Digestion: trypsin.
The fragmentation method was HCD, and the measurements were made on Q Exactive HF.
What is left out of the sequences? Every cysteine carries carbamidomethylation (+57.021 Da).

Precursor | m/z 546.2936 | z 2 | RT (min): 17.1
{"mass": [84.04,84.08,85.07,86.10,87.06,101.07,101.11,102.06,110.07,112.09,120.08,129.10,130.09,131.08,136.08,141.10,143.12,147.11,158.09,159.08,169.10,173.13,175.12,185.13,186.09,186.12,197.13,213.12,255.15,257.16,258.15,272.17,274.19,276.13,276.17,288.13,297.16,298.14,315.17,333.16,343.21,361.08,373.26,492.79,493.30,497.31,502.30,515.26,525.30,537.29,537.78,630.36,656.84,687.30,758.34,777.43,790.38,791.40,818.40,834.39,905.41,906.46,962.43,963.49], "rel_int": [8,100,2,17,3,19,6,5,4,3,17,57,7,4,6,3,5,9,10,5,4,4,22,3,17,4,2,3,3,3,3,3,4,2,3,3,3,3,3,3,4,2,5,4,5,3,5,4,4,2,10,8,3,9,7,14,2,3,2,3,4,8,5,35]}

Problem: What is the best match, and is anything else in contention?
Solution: KGEFQEVVR
Match probability: 0.90

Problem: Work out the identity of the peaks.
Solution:
* 175.12 = y1 +R
* 274.19 = y2 +V
* 373.26 = y3 +V
* 502.30 = y4 +E
* 630.36 = y5 +Q
* 777.43 = y6 +F
* 906.46 = y7 +E
* 963.49 = y8 +G
* 186.12 = b2 +KG
* 315.17 = b3 +E
* 818.40 = b7
* 158.09 = y1-NH3
* 257.16 = y2-NH3
* 169.10 = b2-NH3
* 297.16 = b3-H2O
* 298.14 = b3-NH3
* 101.11 = a1
* 537.29 = precursor-H2O²⁺
* 537.78 = precursor-NH3²⁺
* 84.04 = immonium E-H2O
* 84.08 = immonium K-NH3
* 101.07 = immonium Q
* 102.06 = immonium E
* 112.09 = immonium R-NH3
* 120.08 = immonium F

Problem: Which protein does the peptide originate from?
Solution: Transducin beta-like protein 2 (TBL2, Q9Y4P3), residues 263 to 271.